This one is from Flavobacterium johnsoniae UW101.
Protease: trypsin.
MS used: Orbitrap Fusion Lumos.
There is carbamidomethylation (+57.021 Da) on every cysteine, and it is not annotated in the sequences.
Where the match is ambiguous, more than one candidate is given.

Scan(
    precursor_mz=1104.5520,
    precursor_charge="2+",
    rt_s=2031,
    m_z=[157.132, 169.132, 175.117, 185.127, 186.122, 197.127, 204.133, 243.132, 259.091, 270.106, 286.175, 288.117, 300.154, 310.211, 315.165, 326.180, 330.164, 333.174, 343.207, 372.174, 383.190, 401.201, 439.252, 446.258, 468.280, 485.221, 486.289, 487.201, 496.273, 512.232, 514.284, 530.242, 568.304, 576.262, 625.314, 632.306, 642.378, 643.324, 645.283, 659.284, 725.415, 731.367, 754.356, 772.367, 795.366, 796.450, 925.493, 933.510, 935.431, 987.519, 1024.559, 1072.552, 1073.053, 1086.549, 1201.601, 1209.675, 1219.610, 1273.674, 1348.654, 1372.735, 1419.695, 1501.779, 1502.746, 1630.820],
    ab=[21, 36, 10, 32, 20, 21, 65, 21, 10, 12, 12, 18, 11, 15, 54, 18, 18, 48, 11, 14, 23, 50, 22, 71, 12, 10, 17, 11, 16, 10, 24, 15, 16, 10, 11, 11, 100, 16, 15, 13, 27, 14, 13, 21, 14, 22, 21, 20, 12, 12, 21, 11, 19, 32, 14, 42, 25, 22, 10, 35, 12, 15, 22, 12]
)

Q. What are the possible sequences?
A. LATDLEEYGKVEAM(+15.99)PVLEGK - very strong, 99%

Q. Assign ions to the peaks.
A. a2 (157.132), int. PV-CO (169.132), b2 (185.127), y2-H2O (186.122), int. PV (197.127), y2 (204.133), int. LE (243.132), int. EE (259.091), int. ATD-H2O (270.106), b3 (286.175), int. ATD (288.117), int. VEA (300.154), int. PVL (310.211), y3-H2O (315.165), int. TDL (330.164), y3 (333.174), int. LEE (372.174), b4-H2O (383.190), b4 (401.201), int. PVLE (439.252), y4 (446.258), a5 (486.289), int. DLEE (487.201), b5-H2O (496.273), b5 (514.284), b6-H2O (625.314), y6 (642.378), b6 (643.324), y7-CH4SO (725.415), b7-H2O (754.356), b7 (772.367), y8-CH4SO (796.450), y9-CH4SO (925.493), b8 (935.431), y10-CH4SO (1024.559), precursor-CH4SO++ (1072.552), precursor-CH4SO++ M+1 (1073.053), b11-H2O (1201.601), y12-CH4SO (1209.675), b11 (1219.610), y12 (1273.674), b12 (1348.654), y13-CH4SO (1372.735), b13 (1419.695), y14-CH4SO (1501.779), y15-CH4SO (1630.820)

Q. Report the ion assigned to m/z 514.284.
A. The peak at m/z 514.284 belongs to b5, i.e. the first 5 residues (LATDL), charge 1+.